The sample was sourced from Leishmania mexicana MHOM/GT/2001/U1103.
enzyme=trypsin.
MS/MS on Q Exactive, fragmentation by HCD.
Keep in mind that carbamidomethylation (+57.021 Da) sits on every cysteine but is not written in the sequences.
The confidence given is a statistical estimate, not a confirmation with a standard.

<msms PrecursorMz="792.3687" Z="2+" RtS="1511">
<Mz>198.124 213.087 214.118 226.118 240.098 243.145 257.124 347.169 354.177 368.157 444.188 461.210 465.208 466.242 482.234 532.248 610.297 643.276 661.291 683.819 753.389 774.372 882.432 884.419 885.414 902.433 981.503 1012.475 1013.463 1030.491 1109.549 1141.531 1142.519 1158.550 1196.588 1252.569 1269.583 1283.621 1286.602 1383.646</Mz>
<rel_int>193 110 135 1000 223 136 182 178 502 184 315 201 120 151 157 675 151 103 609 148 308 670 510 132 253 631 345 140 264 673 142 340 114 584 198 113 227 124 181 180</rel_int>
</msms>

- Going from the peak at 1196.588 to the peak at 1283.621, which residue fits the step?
  The two peaks differ by 87.033; this matches serine (S), residue mass 87.032.

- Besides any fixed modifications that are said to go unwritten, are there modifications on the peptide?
  Nope.

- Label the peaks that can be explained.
  882.43,y7
981.50,y8
753.39,y6
1196.59,y10
466.24,y3
1109.55,y9
1283.62,y11

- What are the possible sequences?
  ANDSSQVESTVYQR, probability 0.99

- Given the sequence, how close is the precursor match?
  Error in ppm: +0.3 (calculated m/z 792.3684).

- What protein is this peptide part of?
  Uncharacterized protein (LMXM_05_0730, E9AKH9), residues 550 to 563.